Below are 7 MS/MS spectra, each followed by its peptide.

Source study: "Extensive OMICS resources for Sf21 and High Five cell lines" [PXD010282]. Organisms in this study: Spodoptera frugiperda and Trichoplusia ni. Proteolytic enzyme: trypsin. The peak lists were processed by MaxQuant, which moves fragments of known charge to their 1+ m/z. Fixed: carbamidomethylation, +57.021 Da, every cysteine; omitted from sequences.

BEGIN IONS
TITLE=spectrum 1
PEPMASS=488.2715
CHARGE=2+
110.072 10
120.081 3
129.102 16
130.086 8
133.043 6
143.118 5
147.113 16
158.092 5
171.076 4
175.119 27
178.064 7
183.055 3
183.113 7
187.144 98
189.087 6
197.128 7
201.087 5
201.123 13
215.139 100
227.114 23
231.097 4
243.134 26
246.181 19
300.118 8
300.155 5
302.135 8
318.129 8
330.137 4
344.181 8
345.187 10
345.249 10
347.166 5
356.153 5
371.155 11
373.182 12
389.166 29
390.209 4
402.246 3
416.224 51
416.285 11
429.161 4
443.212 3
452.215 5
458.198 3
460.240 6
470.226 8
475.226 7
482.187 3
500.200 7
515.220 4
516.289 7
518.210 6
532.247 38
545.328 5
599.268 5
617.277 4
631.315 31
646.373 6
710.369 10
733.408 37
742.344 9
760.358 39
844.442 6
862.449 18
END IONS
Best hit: IESTEAVVK 0.99
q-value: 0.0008
Protein match: E3 ubiquitin-protein ligase UBR7 (LOC118265343, A0A9R0CYQ5)
Protein positions: 301-309
Species: Spodoptera frugiperda
Precursor neutral mass: 974.528 Da
Peak annotations: 129.102 (y1-H2O) | 130.086 (y1-NH3) | 147.113 (y1) | 215.139 (a2) | 243.134 (b2) | 246.181 (y2) | 300.118 (EST-H2O internal) | 300.155 (EAV internal) | 302.135 (TEA internal) | 318.129 (EST internal) | 345.249 (y3) | 389.166 (STEA internal) | 416.285 (y4) | 545.328 (y5) | 646.373 (y6) | 733.408 (y7) | 844.442 (y8-H2O) | 862.449 (y8)

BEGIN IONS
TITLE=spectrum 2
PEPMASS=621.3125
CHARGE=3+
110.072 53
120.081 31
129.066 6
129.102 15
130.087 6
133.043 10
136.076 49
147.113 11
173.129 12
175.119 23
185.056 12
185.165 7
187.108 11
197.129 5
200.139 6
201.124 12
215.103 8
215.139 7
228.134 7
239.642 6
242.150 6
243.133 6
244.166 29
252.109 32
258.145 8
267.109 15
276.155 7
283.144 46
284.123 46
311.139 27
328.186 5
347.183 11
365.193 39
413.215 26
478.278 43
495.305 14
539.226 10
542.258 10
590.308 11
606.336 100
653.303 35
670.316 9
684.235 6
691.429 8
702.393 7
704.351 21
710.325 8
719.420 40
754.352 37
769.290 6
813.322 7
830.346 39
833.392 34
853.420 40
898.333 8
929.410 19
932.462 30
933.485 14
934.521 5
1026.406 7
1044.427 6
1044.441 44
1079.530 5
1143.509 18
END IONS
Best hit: AGVLHLQNKEMSDYTR 0.90
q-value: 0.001
Protein match: Vanin-like protein 2 (LOC118279354, A0A9R0EYQ2)
Protein positions: 24-39
Species: Spodoptera frugiperda
Precursor neutral mass: 1860.916 Da
Peak annotations: 110.072 (Imm-H) | 129.066 (b2) | 136.076 (Imm-Y) | 175.119 (y1) | 200.139 (a3) | 228.134 (b3) | 239.642 (b5++) | 478.278 (b5) | 691.429 (a7) | 702.393 (b7-NH3) | 719.420 (b7) | 1143.509 (y9)

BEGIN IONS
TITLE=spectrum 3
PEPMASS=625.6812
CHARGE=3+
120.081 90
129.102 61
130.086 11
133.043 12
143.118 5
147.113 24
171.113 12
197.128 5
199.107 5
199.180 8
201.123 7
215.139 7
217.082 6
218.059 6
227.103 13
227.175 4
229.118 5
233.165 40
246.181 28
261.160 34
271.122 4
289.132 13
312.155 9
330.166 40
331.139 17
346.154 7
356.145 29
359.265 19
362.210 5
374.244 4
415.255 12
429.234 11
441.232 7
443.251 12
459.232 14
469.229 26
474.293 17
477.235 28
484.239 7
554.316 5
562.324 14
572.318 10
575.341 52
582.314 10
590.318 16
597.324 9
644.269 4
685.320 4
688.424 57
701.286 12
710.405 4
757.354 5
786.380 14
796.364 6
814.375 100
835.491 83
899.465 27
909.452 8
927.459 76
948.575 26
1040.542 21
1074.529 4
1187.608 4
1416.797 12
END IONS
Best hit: IGCKPEEILFLTDIVK 0.99
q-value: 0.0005
Precursor neutral mass: 1874.022 Da
Peak annotations: 120.081 (Imm-F) | 129.102 (y1-H2O) | 130.086 (y1-NH3) | 133.043 (Imm-C(cam)) | 143.118 (a2) | 147.113 (y1) | 171.113 (b2) | 197.128 (LT-H2O internal) | 199.107 (PE-CO internal) | 199.180 (IL-CO internal) | 201.123 (DI-CO internal) | 215.139 (LT internal) | 217.082 (TD internal) | 218.059 (GC internal) | 227.103 (PE internal) | 227.175 (IL internal) | 229.118 (DI internal) | 233.165 (LF-CO internal) | 246.181 (y2) | 261.160 (LF internal) | 289.132 (CK internal) | 312.155 (LTD-H2O internal) | 330.166 (LTD internal) | 331.139 (b3) | 346.154 (GCK internal) | 356.145 (PEE internal) | 359.265 (y3) | 362.210 (FLT internal) | 374.244 (ILF internal) | 429.234 (TDIV internal) | 441.232 (b4-H2O) | 443.251 (LTDI internal) | 469.229 (PEEI internal) | 474.293 (y4) | 477.235 (FLTD internal) | 484.239 (KPEE internal) | 575.341 (y5) | 582.314 (PEEIL internal) | 688.424 (y6) | 786.380 (a7) | 796.364 (b7-H2O) | 814.375 (b7) | 835.491 (y7) | 899.465 (a8) | 909.452 (b8-H2O) | 927.459 (b8) | 948.575 (y8) | 1040.542 (b9) | 1187.608 (b10) | 1416.797 (y12)

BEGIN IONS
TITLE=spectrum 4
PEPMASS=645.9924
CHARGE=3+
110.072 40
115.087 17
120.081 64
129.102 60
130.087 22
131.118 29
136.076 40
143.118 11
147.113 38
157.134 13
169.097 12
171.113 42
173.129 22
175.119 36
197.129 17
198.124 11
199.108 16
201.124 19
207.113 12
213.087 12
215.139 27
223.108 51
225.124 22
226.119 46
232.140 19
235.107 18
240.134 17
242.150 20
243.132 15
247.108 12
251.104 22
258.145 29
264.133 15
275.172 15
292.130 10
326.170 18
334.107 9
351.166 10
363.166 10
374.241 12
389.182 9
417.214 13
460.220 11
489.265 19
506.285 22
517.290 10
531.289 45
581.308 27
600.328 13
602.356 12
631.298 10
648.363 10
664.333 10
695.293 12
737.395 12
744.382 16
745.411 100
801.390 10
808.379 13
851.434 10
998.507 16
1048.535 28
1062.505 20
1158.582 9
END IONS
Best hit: TPQYALSIFNHM(ox)LEQK 0.90
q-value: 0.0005
Precursor neutral mass: 1934.955 Da
Peak annotations: 110.072 (Imm-H) | 120.081 (Imm-F) | 129.102 (y1-H2O) | 130.087 (y1-NH3) | 136.076 (Imm-Y) | 147.113 (y1) | 171.113 (a2) | 199.108 (b2) | 258.145 (y2-NH3) | 275.172 (y2) | 363.166 (QYA internal) | 389.182 (PQY internal) | 460.220 (PQYA internal) | 664.333 (y5) | 737.395 (y6-CH4SO) | 801.390 (y6) | 851.434 (y7-CH4SO) | 998.507 (y8-CH4SO) | 1062.505 (y8)

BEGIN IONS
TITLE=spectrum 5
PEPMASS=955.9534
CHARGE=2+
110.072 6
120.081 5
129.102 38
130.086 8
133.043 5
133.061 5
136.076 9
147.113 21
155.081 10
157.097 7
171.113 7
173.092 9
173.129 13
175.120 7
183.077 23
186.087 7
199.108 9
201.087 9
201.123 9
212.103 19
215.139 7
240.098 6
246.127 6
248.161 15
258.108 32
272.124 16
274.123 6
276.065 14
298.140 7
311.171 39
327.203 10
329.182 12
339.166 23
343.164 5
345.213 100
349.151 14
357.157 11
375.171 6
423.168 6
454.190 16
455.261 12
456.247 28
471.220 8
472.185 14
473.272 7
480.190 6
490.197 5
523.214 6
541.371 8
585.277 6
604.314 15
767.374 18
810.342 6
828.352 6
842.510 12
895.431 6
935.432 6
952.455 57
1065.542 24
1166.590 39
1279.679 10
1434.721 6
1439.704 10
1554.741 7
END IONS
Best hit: EAGVDCLTLGQYMQPTK 0.99
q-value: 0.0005
Precursor neutral mass: 1909.892 Da
Peak annotations: 129.102 (y1-H2O) | 130.086 (y1-NH3) | 133.043 (Imm-C(cam)) | 136.076 (Imm-Y) | 147.113 (y1) | 157.097 (GV internal) | 171.113 (LG internal) | 173.092 (a2) | 183.077 (b2-H2O) | 186.087 (GQ internal) | 199.108 (PT internal) | 201.087 (b2) | 215.139 (LT internal) | 240.098 (b3-H2O) | 246.127 (CL-CO internal) | 248.161 (y2) | 258.108 (b3) | 272.124 (GVD internal) | 274.123 (CL internal) | 276.065 (DC internal) | 327.203 (y3-H2O) | 339.166 (b4-H2O) | 343.164 (AGVD internal) | 345.213 (y3) | 349.151 (GQY internal) | 357.157 (MQP internal) | 375.171 (CLT internal) | 423.168 (QYM internal) | 454.190 (b5-H2O) | 455.261 (y4-H2O) | 456.247 (y4-NH3) | 473.272 (y4) | 480.190 (GQYM internal) | 490.197 (DCLT internal) | 604.314 (y5) | 767.374 (y6) | 828.352 (b8-H2O) | 895.431 (y7) | 935.432 (y8-NH3) | 952.455 (y8) | 1065.542 (y9) | 1166.590 (y10) | 1279.679 (y11) | 1439.704 (y12) | 1554.741 (y13)

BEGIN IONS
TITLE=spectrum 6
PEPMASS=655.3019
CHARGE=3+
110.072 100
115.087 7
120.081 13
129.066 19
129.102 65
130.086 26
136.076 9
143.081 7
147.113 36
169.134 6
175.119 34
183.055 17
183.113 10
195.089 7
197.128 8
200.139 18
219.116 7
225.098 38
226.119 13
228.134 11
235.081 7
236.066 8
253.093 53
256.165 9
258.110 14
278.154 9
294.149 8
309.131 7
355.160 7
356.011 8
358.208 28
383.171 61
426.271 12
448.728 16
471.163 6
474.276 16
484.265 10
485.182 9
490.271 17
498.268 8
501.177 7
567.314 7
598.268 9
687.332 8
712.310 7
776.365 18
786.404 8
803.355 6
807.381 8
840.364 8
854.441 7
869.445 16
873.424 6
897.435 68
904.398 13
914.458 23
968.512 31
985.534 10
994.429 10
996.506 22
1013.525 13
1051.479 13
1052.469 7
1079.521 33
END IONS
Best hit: HSMELNGDSM(ox)EVKPVM(ox)K 0.90
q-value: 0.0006
Precursor neutral mass: 1962.884 Da
Peak annotations: 110.072 (Imm-H) | 129.102 (y1-H2O) | 130.086 (y1-NH3) | 147.113 (y1) | 225.098 (b2) | 294.149 (y2) | 426.271 (y4-CH4SO) | 485.182 (b4) | 490.271 (y4) | 598.268 (b5) | 712.310 (b6)

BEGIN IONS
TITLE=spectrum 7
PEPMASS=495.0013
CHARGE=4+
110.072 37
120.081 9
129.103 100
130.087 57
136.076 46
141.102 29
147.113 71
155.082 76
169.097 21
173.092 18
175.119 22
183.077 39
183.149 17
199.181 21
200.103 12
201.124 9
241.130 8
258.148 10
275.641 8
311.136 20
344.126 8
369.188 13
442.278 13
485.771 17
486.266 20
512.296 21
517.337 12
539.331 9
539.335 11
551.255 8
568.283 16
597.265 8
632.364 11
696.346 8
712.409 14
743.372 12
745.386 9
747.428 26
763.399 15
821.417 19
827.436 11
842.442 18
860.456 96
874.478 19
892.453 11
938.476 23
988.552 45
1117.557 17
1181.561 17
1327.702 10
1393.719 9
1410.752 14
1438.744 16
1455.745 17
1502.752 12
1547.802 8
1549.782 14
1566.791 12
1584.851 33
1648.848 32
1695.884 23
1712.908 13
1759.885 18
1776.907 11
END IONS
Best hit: EAQTRPINEVRPM(ox)YEK 0.90
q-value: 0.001
Precursor neutral mass: 1975.976 Da
Peak annotations: 129.103 (y1-H2O) | 130.087 (y1-NH3) | 136.076 (Imm-Y) | 147.113 (y1) | 173.092 (a2) | 183.077 (b2-H2O) | 258.148 (y2-H2O) | 311.136 (b3-H2O) | 568.283 (b5-H2O) | 696.346 (y11++) | 874.478 (y7-CH4SO) | 938.476 (y7) | 1117.557 (y9-CH4SO) | 1181.561 (y9) | 1327.702 (y11-CH4SO) | 1547.802 (y12) | 1584.851 (y13-CH4SO) | 1648.848 (y13) | 1712.908 (y14-CH4SO) | 1759.885 (y14-NH3) | 1776.907 (y14)